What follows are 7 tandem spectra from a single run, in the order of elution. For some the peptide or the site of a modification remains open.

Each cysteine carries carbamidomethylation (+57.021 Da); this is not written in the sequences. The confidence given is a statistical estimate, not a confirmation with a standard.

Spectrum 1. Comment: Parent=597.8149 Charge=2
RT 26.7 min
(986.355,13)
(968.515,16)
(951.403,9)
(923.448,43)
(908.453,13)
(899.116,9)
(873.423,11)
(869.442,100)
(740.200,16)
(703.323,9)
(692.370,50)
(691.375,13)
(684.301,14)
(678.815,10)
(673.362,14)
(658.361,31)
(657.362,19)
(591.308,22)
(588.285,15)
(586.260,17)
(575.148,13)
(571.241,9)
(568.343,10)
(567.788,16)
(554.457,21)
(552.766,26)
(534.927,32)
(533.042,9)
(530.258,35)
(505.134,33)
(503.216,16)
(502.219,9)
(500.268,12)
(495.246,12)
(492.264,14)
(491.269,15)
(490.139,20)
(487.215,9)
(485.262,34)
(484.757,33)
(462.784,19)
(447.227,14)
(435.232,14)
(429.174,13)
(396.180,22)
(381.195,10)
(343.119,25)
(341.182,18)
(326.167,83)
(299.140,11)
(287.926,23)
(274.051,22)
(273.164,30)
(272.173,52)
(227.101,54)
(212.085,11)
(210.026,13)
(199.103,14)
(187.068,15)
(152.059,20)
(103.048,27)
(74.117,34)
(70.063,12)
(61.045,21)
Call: PEVPDKQEPR (speculative)
Fragment ions: y7 at 869.442; b3 at 326.167; b2 at 227.101; y2 at 272.173; b8 at 923.448; y8++ isotope at 485.262; y8++ at 484.757; y5 at 657.362; int PDK at 341.182; y8 at 968.515; y7++ at 435.232; a2 at 199.103; imm P at 70.063

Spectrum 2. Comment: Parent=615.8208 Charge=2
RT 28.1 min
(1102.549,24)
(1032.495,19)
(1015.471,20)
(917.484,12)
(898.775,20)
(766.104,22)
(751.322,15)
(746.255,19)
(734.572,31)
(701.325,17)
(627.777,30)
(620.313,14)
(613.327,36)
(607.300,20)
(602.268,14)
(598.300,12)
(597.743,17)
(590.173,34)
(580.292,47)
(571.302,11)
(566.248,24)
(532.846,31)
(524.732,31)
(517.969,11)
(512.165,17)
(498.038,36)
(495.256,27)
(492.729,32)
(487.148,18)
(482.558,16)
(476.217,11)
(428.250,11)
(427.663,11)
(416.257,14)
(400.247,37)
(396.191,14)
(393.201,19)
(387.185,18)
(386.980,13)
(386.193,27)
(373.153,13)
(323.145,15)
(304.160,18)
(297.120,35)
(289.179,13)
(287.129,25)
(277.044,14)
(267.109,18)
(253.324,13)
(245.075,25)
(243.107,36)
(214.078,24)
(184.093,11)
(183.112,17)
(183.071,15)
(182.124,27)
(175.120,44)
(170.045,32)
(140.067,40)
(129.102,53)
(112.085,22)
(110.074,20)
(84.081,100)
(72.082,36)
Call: KADIEQ[+0.9840]QIER (speculative) or KADIEQQ[+0.9840]IER (speculative)
Same sequence; the site is what is uncertain.
Fragment ions for the leading candidate: imm K-NH3 at 84.081; y1 at 175.120; y9 at 1102.549; imm R-NH3 at 112.085; precursor-NH3++ at 607.300; y6-H2O++ at 393.201; y2 at 304.160; b2-NH3 at 183.112; b4 at 428.250

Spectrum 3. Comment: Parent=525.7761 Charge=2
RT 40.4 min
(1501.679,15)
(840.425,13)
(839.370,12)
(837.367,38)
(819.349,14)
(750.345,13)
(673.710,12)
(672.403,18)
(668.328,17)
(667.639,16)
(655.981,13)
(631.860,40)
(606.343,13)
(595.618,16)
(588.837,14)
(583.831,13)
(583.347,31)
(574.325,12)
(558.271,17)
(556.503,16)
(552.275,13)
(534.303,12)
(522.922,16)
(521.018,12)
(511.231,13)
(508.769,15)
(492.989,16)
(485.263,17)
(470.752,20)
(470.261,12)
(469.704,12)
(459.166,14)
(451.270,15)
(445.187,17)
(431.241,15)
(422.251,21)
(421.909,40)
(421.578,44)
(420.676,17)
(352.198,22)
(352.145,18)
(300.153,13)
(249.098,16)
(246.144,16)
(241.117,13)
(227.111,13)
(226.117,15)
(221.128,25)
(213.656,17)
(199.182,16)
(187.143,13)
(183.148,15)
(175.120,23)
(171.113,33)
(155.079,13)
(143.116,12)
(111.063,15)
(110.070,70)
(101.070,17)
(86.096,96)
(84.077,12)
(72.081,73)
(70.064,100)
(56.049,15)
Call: unidentified

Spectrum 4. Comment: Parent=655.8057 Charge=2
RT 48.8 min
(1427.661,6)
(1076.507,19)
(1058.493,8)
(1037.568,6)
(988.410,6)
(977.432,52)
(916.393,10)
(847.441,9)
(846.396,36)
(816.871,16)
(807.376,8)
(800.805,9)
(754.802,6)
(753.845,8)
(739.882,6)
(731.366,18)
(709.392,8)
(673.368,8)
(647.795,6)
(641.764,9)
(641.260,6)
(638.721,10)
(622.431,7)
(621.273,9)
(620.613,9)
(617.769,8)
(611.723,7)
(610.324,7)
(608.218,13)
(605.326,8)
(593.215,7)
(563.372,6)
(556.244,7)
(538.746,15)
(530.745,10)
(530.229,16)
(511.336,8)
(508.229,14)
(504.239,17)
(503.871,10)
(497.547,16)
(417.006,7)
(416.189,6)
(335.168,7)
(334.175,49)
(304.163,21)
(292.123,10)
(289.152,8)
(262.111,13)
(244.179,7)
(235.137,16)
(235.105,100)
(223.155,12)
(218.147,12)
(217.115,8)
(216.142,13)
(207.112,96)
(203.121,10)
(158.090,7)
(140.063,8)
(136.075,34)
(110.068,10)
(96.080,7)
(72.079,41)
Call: AYVMDNLAEER (firm)
Modified residues: none; Bonds covered: 6 of 10
Fragment ions: b2 at 235.105; a2 at 207.112; y8 at 977.432; b3 at 334.175; imm V at 72.079; y7 at 846.396; imm Y at 136.075; y2 at 304.163; y9 at 1076.507; y6 at 731.366; y4 at 504.239; y9++ at 538.746; b7 at 807.376; y9-H2O at 1058.493; y1-NH3 at 158.090

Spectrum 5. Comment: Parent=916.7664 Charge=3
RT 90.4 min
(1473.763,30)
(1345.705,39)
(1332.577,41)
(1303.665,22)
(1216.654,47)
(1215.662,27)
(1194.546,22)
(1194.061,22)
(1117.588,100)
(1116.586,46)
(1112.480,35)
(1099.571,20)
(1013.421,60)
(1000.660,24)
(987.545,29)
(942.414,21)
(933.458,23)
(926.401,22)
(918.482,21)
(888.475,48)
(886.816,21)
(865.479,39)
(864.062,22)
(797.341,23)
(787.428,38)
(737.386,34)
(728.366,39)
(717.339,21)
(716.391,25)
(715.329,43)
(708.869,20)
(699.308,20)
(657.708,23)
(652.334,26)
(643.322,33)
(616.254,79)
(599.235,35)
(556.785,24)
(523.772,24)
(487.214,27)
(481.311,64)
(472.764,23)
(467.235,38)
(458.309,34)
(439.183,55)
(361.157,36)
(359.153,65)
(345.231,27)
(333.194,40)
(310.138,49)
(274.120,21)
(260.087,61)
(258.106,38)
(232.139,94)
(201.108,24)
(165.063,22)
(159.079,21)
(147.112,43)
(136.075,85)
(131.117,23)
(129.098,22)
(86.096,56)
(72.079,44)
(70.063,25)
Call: LPK[+43.0058]VPADTPPDEIGYVSEDDFSWK (speculative) or [+43.0058]-LPKVPADTPPDEIGYVSEDDFSWK (speculative)
Same sequence; the site is what is uncertain.
Fragment ions for the leading candidate: imm Y at 136.075; b4 at 481.311; y8 at 1013.421; imm L/I at 86.096; int PPDE at 439.183; int PPD at 310.138; imm V at 72.079; y1 at 147.112; y11 at 1332.577; y2 at 333.194; b14-H2O++ at 728.366; b8 at 865.479; y9 at 1112.480; b14++ at 737.386; b12-H2O++ at 643.322; b14 at 1473.763; b12++ at 652.334; imm P at 70.063; y6 at 797.341; b9-H2O++ at 472.764; b12 at 1303.665; y7 at 926.401; y16++ at 942.414; b13++ at 708.869

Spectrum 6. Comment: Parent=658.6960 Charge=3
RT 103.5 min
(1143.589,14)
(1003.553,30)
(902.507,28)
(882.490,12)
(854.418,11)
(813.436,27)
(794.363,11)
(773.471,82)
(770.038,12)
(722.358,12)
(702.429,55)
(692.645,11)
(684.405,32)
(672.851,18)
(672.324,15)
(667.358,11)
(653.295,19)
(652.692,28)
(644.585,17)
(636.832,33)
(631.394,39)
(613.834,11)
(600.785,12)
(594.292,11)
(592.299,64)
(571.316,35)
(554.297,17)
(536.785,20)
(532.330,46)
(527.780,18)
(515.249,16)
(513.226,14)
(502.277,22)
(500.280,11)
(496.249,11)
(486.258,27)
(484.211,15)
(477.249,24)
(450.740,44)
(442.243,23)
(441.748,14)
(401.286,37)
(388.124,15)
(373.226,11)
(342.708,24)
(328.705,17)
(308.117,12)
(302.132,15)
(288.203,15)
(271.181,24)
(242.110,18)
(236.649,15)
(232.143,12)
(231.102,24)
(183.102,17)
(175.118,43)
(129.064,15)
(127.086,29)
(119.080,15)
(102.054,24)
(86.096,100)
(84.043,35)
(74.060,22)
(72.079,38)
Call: [+43.0058]-VKTQAIESATEAAVMILR (tentative) or VK[+43.0058]TQAIESATEAAVMILR (speculative)
Same sequence; the site is what is uncertain.
Fragment ions for the leading candidate: imm L/I at 86.096; y7 at 773.471; b11-H2O++ at 592.299; y6 at 702.429; y4 at 532.330; b8++ at 450.740; y1 at 175.118; y5 at 631.394; imm V at 72.079; y3 at 401.286; imm E-H2O at 84.043; b5 at 571.316; b12++ at 636.832; b6 at 684.405; y9 at 1003.553; b2-H2O++ at 127.086; y8 at 902.507; precursor-H2O+++ at 652.692; b7 at 813.436; b9++ at 486.258; b6++ at 342.708; b9-H2O++ at 477.249; imm E at 102.054; b2 at 271.181; imm T at 74.060; y9++ at 502.277; b10++ at 536.785; b10-H2O++ at 527.780; b5-NH3 at 554.297; y2 at 288.203; int ATE at 302.132; b4 at 500.280

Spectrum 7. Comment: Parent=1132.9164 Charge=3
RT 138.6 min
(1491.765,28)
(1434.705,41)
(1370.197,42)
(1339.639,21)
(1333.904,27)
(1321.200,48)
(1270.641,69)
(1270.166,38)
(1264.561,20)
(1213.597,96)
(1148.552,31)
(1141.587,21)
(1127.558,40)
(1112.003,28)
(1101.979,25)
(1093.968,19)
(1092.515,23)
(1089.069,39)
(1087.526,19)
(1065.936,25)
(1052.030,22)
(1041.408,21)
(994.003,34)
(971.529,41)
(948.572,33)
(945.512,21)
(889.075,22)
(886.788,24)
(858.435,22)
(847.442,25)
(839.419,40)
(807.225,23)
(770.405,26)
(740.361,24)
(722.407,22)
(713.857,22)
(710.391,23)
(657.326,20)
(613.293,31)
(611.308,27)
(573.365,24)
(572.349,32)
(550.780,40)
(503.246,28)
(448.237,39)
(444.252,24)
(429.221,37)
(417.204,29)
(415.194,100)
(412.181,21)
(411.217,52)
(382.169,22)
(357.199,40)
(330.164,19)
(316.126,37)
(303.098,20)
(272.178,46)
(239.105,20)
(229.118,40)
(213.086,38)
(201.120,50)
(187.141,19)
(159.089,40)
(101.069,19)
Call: VEWLETVIPYLESLGLDVPDPDEVDKPTAR selected as M+1 (good)
Modified residues: none; Bonds covered: 9 of 29
Fragment ions: b3 at 415.194; y22++ at 1213.597; a2 at 201.120; y25++ at 1370.197; y26++ at 1434.705; imm W at 159.089; y10 at 1127.558; b2 at 229.118; b7-H2O at 839.419; y5 at 572.349; y11-NH3++ at 613.293; int PYLE at 503.246; b6-H2O at 740.361; y4 at 444.252; y12 at 1339.639; b5 at 657.326; int ETV at 330.164

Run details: The sample was sourced from Haloferax mediterranei ATCC 33500. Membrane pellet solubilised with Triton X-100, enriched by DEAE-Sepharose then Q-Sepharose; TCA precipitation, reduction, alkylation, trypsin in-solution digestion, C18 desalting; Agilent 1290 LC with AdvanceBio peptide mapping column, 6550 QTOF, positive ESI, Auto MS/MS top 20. Recorded for this sample: strain: R-4 (ATCC 33500); material: membrane fraction (detergent micelles); genotype: wild type; treatment: anaerobic with 50 mM nitrate (denitrifying); time: 6 days anaerobic incubation; medium: 20% salt water with 0.5% yeast extract; extract: Triton X-100 solubilised membrane proteins; method: reversed-phase peptide LC, positive ESI QTOF, Auto MS/MS. Enzyme used for proteolysis: trypsin. Fragmentation type: CID.